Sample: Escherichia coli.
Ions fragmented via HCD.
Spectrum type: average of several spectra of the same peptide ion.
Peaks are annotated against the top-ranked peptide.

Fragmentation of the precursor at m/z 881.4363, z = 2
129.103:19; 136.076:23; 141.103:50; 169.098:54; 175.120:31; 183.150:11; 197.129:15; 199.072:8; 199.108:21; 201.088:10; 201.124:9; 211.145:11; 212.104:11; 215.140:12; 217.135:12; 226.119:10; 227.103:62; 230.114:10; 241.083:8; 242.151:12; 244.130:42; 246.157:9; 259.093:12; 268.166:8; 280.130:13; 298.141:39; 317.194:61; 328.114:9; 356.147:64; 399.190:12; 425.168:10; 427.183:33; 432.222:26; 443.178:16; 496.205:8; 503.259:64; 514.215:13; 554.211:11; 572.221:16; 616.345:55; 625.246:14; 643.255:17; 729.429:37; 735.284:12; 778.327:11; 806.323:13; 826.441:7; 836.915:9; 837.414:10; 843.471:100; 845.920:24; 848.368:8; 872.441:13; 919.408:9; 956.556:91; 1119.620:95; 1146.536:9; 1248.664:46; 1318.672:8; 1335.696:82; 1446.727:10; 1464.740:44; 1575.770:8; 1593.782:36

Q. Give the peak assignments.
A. {"y_8": 843.471, "y_10": 1119.620, "y_9": 956.556, "y_12": 1335.696, "PEE internal": 356.147, "y_5": 503.259, "PE internal": 227.103, "y_3": 317.194, "y_6": 616.345, "b_2": 169.098, "a_2": 141.103, "y_11": 1248.664, "y_13": 1464.740, "b_3": 298.141, "y_7": 729.429, "y_14": 1593.782, "b_4": 427.183, "y_1": 175.120, "y_4": 432.222, "y_15^2": 845.920, "immonium Y": 136.076, "PE-28 internal": 199.108, "b_6": 643.255, "PEES internal": 443.178, "PEESE internal": 572.221, "b_6-18": 625.246, "p-18^2": 872.441, "b_3-18": 280.130, "b_7": 806.323, "b_5": 514.215, "EE internal": 259.093, "a_4": 399.190, "PEESEY internal": 735.284, "a_7": 778.327, "y_15-17^2": 837.414, "y_13-18": 1446.727, "y_15-18^2": 836.915, "b_8": 919.408, "y_2": 246.157, "b_10": 1146.536, "b_5-18": 496.205, "EE-18 internal": 241.083, "y_14-18": 1575.770, "y_12-17": 1318.672, "y_8-17": 826.441}

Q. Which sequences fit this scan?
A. {"APEESEYLNLIADAAR": 0.99}

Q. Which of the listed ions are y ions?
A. y1, y2, y3, y4, y5, y6, y7, y8, y9, y10, y11, y12, y13, y14 and y15.

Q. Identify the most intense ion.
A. At m/z 843.471 the ion is y_8, which denotes the last 8 residues (NLIADAAR), charge 1+.

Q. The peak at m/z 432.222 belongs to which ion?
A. The peak at m/z 432.222 is y_4: the last 4 residues (DAAR), charge 1+.